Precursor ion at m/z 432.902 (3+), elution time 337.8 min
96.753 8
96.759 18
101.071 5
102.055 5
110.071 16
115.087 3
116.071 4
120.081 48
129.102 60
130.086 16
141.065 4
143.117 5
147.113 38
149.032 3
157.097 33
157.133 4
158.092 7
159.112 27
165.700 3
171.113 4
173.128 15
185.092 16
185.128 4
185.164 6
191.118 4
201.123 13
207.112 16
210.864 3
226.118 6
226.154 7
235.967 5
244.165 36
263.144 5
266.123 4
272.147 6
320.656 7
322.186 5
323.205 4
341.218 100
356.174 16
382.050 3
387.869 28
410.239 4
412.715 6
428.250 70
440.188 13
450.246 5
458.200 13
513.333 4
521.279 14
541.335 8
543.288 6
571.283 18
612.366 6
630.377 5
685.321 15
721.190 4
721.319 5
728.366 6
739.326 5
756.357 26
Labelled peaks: 102.055 -> a1, 129.102 -> y1-H2O, 130.086 -> y1-NH3, 147.113 -> y1, 157.097 -> int. SP-CO, 157.133 -> int. AL-CO, 171.113 -> y3^2, 173.128 -> int. LS-CO, 185.092 -> int. SP, 185.128 -> int. AL, 201.123 -> int. LS, 226.154 -> y2-H2O, 244.165 -> y2, 323.205 -> y3-H2O, 341.218 -> y3, 410.239 -> y4-H2O, 428.250 -> y4, 440.188 -> b4-H2O, 458.200 -> b4, 541.335 -> y5, 543.288 -> a5, 571.283 -> b5, 612.366 -> y6, 685.321 -> b6, 728.366 -> a7, 739.326 -> b7-NH3, 756.357 -> b7
Rank 1: ERDGLNALSPPK
P(correct): 99%
Matched intensity: 64%
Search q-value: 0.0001
Protein match: Sodium/potassium-transporting ATPase subunit alpha (TRIADDRAFT_63163, B3RIH3)
Protein positions: 42-53

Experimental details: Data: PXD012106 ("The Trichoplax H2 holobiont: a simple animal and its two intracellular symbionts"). The sample analysed here came from Trichoplax sp. H2. Recorded for this sample: material: whole animals. The sample was digested using trypsin. The instrument in this experiment was Q Exactive; ions were fragmented by HCD.